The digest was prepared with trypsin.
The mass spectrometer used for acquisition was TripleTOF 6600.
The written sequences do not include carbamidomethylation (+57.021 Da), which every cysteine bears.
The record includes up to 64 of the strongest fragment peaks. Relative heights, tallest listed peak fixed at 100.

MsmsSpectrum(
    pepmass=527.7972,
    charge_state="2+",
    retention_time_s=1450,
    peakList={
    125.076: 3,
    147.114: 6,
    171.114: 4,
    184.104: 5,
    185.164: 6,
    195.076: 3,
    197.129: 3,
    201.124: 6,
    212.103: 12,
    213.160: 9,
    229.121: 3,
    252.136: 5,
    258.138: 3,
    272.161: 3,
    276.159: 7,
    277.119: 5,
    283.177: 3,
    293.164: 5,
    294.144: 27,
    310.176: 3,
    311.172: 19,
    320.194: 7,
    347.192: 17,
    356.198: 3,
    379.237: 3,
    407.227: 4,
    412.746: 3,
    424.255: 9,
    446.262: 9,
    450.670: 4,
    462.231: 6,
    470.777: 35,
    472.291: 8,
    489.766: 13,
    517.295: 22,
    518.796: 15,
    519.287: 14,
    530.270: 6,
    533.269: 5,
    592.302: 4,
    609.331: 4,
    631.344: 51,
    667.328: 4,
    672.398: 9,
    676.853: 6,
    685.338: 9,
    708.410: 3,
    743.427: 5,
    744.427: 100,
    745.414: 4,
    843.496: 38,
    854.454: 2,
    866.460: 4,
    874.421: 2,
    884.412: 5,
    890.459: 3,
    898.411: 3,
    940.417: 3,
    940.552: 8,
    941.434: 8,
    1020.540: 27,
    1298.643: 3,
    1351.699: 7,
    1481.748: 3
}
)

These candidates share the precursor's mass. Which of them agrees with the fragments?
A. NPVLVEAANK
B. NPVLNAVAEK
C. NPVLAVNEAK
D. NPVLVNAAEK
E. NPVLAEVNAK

Candidate B. Count of matched b and y ions: 9 for A, 15 for B, 11 for C, 12 for D and 9 for E.

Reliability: high, 99%
Annotation:
mz,ion
147.11,y1+
171.11,internal AV
184.10,a2+
185.16,internal VL-CO
195.08,b2-NH3+
197.13,internal PV
212.10,b2+
213.16,internal VL
276.16,y2+
283.18,a3+
293.16,b3-H2O+
294.14,b3-NH3+
311.17,b3+
347.19,y3+
407.23,b4-NH3+
424.26,b4+
446.26,y4+
470.78,y9++
517.30,y5+
518.80,p-H2O++
519.29,p-NH3++
592.30,b6-NH3+
609.33,b6+
631.34,y6+
708.41,b7+
744.43,y7+
843.50,y8+
890.46,b9-H2O+
940.55,y9+